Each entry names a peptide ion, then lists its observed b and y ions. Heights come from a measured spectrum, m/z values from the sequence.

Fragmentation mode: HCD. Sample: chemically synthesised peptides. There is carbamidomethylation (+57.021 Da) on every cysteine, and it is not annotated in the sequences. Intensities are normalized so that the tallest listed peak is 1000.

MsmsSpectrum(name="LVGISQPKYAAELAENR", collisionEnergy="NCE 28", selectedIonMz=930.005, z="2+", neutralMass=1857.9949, mz=[270.181, 289.162, 598.356, 631.330, 738.876, 823.928, 873.442, 1036.506, 1261.654, 1476.744], intensity=[200, 200, 100, 200, 300, 600, 300, 200, 1000, 200], assignment=["b3", "y2", "b6", "y11 2+", "y13 2+", "y15 2+", "y8", "y9", "y11", "y13"])

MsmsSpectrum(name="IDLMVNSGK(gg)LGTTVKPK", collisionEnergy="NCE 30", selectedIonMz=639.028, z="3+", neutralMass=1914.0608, mz=[147.113, 229.118, 244.166, 342.202, 372.261, 471.329, 473.243, 571.848, 572.377, 615.364, 672.386, 721.920, 730.446, 787.440, 843.530, 843.982, 901.496, 1072.546, 1085.668, 1142.689, 1229.721, 1343.764], intensity=[250, 1000, 670, 520, 210, 60, 90, 90, 90, 250, 580, 900, 580, 750, 350, 790, 820, 50, 70, 110, 130, 100], assignment=["y1", "b2", "y2", "b3", "y3", "y4", "b4", "y10 2+", "y5", "y11 2+", "y12 2+", "y13 2+", "y7", "y14 2+", "y8", "y15 2+", "y16 2+", "b9", "y9", "y10", "y11", "y12"])

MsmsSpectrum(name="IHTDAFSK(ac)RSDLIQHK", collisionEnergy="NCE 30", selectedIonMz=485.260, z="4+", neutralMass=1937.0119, mz=[147.113, 206.619, 251.150, 263.161, 284.172, 319.703, 352.198, 412.230, 418.570, 467.225, 467.593, 491.272, 498.783, 525.314, 538.262, 563.297, 583.836, 597.976, 608.983, 627.352, 638.398, 650.818, 685.330, 700.886, 707.360, 736.404, 793.918, 840.457, 844.442], intensity=[120, 10, 390, 20, 190, 100, 50, 140, 90, 130, 100, 20, 50, 150, 440, 100, 200, 20, 110, 1000, 70, 360, 60, 180, 140, 180, 50, 20, 20], assignment=["y1", "y3 2+", "b2", "y4 2+", "y2", "y5 2+", "b3", "y3", "y10 3+", "b4", "y11 3+", "y12 3+", "y8 2+", "y4", "b5", "y14 3+", "y9 2+", "b15 3+", "y15 3+", "y10 2+", "y5", "b11 2+", "b6", "y11 2+", "b12 2+", "y12 2+", "y13 2+", "y7", "y14 2+"])

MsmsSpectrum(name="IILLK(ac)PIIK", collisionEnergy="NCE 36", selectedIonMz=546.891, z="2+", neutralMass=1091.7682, mz=[147.113, 227.175, 260.197, 340.259, 373.281, 377.265, 433.807, 470.334, 640.439, 720.502, 753.523, 866.607, 979.691], intensity=[80, 670, 210, 100, 20, 50, 40, 1000, 460, 60, 320, 620, 60], assignment=["y1", "b2", "y2", "b3", "y3", "y6 2+", "y7 2+", "y4", "y5", "b6", "y6", "y7", "y8"])